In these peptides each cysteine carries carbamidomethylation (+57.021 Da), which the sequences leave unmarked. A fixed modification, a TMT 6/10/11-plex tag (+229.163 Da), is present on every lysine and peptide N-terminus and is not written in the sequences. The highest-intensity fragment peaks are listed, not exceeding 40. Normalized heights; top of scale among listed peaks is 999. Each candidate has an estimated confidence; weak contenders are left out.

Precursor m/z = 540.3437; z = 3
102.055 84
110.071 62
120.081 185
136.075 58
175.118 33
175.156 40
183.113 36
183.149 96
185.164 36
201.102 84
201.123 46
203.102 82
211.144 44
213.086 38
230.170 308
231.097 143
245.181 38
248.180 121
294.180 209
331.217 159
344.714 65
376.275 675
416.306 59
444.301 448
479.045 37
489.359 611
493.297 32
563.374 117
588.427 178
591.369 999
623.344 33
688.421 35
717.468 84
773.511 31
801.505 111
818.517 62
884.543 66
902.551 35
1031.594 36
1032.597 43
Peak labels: 591.369 b3, 376.275 y1, 489.359 y2, 444.301 b2, 230.170 tag ion, 120.081 imm F, 588.427 y3, 331.217 b1, 231.097 int TE, 563.374 a3, 801.505 b5, 183.149 int PL-28, 102.055 imm E, 717.468 y4, 203.102 int TE-28, 884.543 b6-18, 818.517 y5, 416.306 a2, 211.144 int PL, 1032.597 b7+i, 213.086 int TE-18, 245.181 y2^2, 1031.594 b7, 688.421 b4, 902.551 b6, 773.511 a5
Ranked matches:
1. TLFPLTEVIK | 99%
PTMs: only the fixed ones | Monoisotopic mass: 1618.0111 Da | Precursor error: -1.1 ppm | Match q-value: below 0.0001 | Observed mass: 1618.009 Da | Stretches of unproven order: none

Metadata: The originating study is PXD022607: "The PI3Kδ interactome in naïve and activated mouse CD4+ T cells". Biological source: Mus musculus. Sample conditions: material: CD4+ T cell blasts; extract: streptavidin affinity purification; mixed: p110δ-AviTag vs control pull-down, unstimulated vs TCR-stimulated. For digestion, trypsin was used. Acquisition: HCD on Q Exactive Plus.